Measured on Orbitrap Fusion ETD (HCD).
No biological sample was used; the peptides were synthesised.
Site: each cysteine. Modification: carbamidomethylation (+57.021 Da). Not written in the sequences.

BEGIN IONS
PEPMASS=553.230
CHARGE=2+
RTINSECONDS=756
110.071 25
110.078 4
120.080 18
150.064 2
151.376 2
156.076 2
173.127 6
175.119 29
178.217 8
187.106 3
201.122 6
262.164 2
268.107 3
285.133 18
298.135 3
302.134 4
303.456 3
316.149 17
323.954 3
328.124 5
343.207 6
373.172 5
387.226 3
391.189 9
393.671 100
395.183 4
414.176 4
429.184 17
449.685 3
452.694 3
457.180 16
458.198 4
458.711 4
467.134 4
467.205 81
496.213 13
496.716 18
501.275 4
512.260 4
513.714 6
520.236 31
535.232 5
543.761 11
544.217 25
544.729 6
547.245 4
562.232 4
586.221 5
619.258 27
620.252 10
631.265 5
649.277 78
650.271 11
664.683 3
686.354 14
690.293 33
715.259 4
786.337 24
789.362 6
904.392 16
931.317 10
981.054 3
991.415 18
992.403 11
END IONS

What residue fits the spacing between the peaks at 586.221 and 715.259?
Subtraction gives 129.038, which matches the residue mass of glutamate (E) (129.043).

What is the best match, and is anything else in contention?
GDFHEETDR
ID confidence: almost certain
Competing matches: none in contention

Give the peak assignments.
175.119 is y1 | 391.189 is y3 | 520.236 is y4 | 649.277 is y5 | 786.337 is y6 | 393.671 is y6^2+ | 467.205 is y7^2+ | 457.180 is b4 | 586.221 is b5 | 715.259 is b6 | 631.265 is y5-H2O | 458.198 is y7-H2O^2+ | 429.184 is a4 | 544.217 is precursor-H2O^2+ | 285.133 is FH internal | 414.176 is FHE internal | 110.071 is imm H | 120.080 is imm F | 650.271 is y5 isotope

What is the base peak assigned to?
Ion: y6^2+. m/z: 393.671. Corresponds to the last 6 residues (HEETDR), charge 2+.

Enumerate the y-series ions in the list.
y1, y3, y4, y5, y6 and y7.

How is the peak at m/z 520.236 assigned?
The signal at m/z 520.236 corresponds to y4, namely the last 4 residues (ETDR), charge 1+.

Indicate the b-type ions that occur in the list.
b4, b5 and b6.